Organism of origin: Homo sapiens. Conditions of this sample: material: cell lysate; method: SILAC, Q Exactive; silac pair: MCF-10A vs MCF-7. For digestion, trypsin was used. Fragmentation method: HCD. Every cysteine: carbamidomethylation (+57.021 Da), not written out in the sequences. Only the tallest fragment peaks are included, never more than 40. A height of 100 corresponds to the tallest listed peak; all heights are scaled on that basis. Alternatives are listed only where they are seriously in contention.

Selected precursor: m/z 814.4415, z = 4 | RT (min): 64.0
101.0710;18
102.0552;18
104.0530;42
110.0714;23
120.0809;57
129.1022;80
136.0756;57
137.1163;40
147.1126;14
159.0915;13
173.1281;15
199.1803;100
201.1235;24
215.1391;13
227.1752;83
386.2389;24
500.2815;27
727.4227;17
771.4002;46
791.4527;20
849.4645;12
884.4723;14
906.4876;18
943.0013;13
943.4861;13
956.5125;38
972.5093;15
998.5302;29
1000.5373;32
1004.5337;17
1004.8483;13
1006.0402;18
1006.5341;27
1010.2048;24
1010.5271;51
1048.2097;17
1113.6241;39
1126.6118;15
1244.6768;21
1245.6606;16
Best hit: ILLSSGRDASLMVTNDGATILKNIGVDNPAAK (99%)
Elemental formula: C139H240N40O47S; Theoretical neutral mass: 3253.7340 Da; Error: +0.9 ppm; Intensity explained: 66%; Bond coverage: 16 of 31; Neutral mass: 3253.737 Da; Order taken from the database: S5-S10, T14-D16, G17-A18, T19-L21, G25-D27, P29-A31
Annotation:
101.0710;18 n/a
102.0552;18 n/a
104.0530;42 imm M
110.0714;23 n/a
120.0809;57 n/a
129.1022;80 y1-H2O+
136.0756;57 n/a
137.1163;40 n/a
147.1126;14 y1+
159.0915;13 n/a
173.1281;15 n/a
199.1803;100 a2+
201.1235;24 y2-NH3+
215.1391;13 int. TI
227.1752;83 b2+
386.2389;24 y4+
500.2815;27 y5+
727.4227;17 y14++
771.4002;46 y8+
791.4527;20 y16++
849.4645;12 n/a
884.4723;14 y9+
906.4876;18 n/a
943.0013;13 n/a
943.4861;13 y28+++
956.5125;38 y19++
972.5093;15 y29+++
998.5302;29 y10+
1000.5373;32 b10+
1004.5337;17 n/a
1004.8483;13 n/a
1006.0402;18 y20++
1006.5341;27 y20++ iso1
1010.2048;24 y30+++
1010.5271;51 n/a
1048.2097;17 n/a
1113.6241;39 b11+
1126.6118;15 y11+
1244.6768;21 b12+
1245.6606;16 n/a